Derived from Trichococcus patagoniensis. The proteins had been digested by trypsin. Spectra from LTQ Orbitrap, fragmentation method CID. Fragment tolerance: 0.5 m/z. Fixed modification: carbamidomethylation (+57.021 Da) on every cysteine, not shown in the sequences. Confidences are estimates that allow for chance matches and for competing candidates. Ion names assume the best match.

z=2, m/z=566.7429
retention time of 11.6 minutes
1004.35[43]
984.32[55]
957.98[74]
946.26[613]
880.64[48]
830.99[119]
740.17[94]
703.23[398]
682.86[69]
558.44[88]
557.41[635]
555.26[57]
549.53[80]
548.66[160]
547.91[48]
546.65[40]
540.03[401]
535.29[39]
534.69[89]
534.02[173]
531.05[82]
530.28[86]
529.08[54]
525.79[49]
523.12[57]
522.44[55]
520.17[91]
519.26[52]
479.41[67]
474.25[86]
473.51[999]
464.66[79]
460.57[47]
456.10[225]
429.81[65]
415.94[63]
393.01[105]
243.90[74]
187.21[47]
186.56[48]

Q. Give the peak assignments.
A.
393.01,y3 +M[Oxidation]AR
540.03,y4 +M[Oxidation]
703.23,y5 +Y
830.99,y6 +Q
415.94,y6^2
946.26,y7 +D
473.51,y7^2
740.17,b6
557.41,precursor-18^2

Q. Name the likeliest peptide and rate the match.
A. SVDQYM[Oxidation]M[Oxidation]AR
Confidence: near certain, 99%

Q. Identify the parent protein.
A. Isoleucine--tRNA ligase (ileS, A0A2T5IR36), residues 674 to 682.

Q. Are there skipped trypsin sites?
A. No site was missed.

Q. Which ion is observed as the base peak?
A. The peak at m/z 473.51 is y7^2: the last 7 residues (DQYMMAR), charge 2+.